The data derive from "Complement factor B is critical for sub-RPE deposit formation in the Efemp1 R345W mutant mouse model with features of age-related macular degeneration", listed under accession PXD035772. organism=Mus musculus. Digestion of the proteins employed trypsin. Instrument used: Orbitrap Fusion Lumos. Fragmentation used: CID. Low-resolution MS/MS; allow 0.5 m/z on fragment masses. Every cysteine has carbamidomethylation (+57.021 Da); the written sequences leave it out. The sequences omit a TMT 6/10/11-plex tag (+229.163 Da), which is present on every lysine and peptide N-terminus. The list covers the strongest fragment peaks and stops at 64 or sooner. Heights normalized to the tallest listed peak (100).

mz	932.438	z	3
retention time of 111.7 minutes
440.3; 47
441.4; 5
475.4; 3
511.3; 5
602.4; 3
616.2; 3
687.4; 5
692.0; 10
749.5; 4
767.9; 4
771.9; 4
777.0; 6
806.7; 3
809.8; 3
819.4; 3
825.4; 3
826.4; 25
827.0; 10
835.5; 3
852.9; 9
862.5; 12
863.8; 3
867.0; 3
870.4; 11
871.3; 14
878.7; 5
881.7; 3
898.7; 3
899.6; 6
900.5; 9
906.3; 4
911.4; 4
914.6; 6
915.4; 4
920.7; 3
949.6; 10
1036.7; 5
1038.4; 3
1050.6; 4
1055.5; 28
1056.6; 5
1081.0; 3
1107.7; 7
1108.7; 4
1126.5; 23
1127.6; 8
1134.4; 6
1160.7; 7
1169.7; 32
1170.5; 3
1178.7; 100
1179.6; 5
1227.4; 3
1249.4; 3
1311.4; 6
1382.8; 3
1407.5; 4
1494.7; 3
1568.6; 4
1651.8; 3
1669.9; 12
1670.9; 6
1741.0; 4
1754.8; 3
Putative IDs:
- LSTAM(+15.99)LSSADCSTVAGQDEDAPPAR - 99%
Modifications: oxidation on M5 | Molecular formula: C110[13C]4H188N31[15N]O45S2 | Calculated mass: 2794.2952 Da | Bond coverage: 13 of 24 | Neutral mass: 2794.292 Da
Assigned peaks: 440.3 -> y4, 441.4 -> y4+i, 511.3 -> y5, 602.4 -> b4, 692.0 -> b11^2, 749.5 -> b5, 777.0 -> b13-H2O^2, 826.4 -> b14-H2O^2, 835.5 -> b14^2, 862.5 -> b6, 870.4 -> y8, 871.3 -> b15^2 or y17-H2O^2, 899.6 -> b16^2, 949.6 -> b7, 1036.7 -> b8, 1055.5 -> y10, 1056.6 -> y10+i, 1107.7 -> b9, 1108.7 -> b9+i, 1126.5 -> y11, 1127.6 -> y11+i, 1169.7 -> b21-H2O^2, 1178.7 -> b21^2, 1382.8 -> b11, 1651.8 -> b14-H2O, 1669.9 -> b14, 1670.9 -> b14+i, 1741.0 -> b15